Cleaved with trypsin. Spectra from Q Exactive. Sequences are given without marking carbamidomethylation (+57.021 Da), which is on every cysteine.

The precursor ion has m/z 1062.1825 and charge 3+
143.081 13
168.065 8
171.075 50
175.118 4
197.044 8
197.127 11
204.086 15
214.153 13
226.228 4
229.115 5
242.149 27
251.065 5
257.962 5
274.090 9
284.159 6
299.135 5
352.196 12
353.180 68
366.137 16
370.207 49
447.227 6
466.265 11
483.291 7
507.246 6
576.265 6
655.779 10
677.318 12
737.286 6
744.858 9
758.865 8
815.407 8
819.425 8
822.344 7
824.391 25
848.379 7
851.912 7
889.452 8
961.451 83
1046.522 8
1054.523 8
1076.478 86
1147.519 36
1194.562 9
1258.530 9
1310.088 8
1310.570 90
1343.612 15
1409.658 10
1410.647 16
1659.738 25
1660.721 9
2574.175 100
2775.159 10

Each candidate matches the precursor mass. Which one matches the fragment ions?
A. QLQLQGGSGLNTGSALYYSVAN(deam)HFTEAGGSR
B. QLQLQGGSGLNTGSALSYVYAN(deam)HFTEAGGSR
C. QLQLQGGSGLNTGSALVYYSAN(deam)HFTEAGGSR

Candidate B. Tally of matched b and y ions: 13 for A, 16 for B and 13 for C.

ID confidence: 99%
Assignments:
- 175.12: y1
- 447.23: y5
- 576.27: y6
- 677.32: y7
- 824.39: y8
- 961.45: y9
- 1076.48: y10
- 1147.52: y11
- 1310.57: y12
- 655.78: y12^2+
- 1409.66: y13
- 1659.74: y15
- 2574.18: y26
- 242.15: b2
- 370.21: b3
- 483.29: b4
- 352.20: b3-H2O
- 353.18: b3-NH3
- 466.27: b4-NH3
- 214.15: a2